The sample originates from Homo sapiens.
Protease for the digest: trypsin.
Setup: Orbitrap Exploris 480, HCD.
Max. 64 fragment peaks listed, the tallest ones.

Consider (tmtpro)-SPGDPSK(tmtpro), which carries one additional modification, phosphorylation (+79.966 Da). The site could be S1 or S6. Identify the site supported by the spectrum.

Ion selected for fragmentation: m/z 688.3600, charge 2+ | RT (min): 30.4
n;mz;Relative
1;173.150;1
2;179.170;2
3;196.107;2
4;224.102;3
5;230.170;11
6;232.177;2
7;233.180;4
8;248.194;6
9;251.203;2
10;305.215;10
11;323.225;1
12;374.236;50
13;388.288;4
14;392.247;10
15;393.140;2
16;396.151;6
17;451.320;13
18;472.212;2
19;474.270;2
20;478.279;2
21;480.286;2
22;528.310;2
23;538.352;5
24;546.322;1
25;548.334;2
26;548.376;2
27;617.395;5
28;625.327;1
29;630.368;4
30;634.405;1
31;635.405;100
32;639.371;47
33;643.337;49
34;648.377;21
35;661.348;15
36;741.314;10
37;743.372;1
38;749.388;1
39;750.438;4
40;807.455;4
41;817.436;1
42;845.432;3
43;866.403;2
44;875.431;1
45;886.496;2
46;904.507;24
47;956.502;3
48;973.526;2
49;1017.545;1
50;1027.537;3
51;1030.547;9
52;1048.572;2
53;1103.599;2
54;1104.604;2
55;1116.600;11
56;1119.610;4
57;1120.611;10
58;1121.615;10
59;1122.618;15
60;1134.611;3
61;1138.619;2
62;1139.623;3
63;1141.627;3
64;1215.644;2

The modification is on S1: (tmtpro)-S(ph)PGDPSK(tmtpro). Looking at y3 at 635.405, b4 at 741.314 and y6 at 904.507, the match is with S1, not with S6.

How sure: confident
Identified fragments: 305.215 [cleaved tag], 451.320 [y1], 472.212 [b1], 528.310 [b3-H3PO4], 538.352 [y2], 617.395 [y3-H2O], 635.405 [y3], 639.371 [parent-H3PO4²⁺], 643.337 [b4-H3PO4], 741.314 [b4], 750.438 [y4], 807.455 [y5], 886.496 [y6-H2O], 904.507 [y6]